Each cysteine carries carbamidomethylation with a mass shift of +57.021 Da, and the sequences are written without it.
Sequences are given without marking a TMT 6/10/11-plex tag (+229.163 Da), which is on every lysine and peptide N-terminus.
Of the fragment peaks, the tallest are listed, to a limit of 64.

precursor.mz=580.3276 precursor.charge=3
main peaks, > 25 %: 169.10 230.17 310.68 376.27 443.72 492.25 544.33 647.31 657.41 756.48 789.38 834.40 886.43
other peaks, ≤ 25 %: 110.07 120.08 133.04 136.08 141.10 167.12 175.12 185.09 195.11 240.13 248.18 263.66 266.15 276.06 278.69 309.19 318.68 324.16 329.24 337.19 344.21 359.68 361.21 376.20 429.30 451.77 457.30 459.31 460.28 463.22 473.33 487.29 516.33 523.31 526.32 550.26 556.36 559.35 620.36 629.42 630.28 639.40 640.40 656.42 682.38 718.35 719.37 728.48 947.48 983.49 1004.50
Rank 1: NLSLVPPAAPSSGSGR
Est. probability: 99%
Mods: only the fixed ones; Monoisotopic mass: 1737.9576 Da; Explained intensity: 74%; Cleavages seen: 13 of 15; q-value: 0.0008; Neutral mass: 1737.961 Da
Fragment annotation: int PA-CO (141.10), int PP-CO (167.12), int PA (169.10), y_1 (175.12), int PS (185.09), int PP (195.11), cleaved tag (230.17), int PAA (240.13), int PPA (266.15), y_7^2+ (324.16), int PPAA (337.19), b_1 (344.21), y_8^2+ (359.68), y_4 (376.20), a_2 (429.30), y_10^2+ (443.72), b_2 (457.30), y_5 (463.22), y_11^2+ (492.25), a_3 (516.33), b_3-H2O (526.32), b_3 (544.33), y_6 (550.26), a_4 (629.42), y_7-NH3 (630.28), b_4-H2O (639.40), y_7 (647.31), b_4 (657.41), y_8 (718.35), a_5 (728.48), b_5 (756.48), y_9 (789.38), y_10 (886.43), y_11 (983.49)

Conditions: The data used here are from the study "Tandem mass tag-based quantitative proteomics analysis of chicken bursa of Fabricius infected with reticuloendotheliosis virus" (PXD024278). Taxonomy: Gallus gallus. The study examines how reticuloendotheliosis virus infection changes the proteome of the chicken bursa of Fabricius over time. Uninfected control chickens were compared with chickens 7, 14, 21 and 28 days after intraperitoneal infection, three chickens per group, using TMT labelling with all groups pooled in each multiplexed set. Experimental condition: strain: specific-pathogen-free chicken; material: bursa of Fabricius; fraction: 8. Peptides were generated by digestion with trypsin. Mass spectrometer: Q Exactive Plus. Fragmentation method: HCD.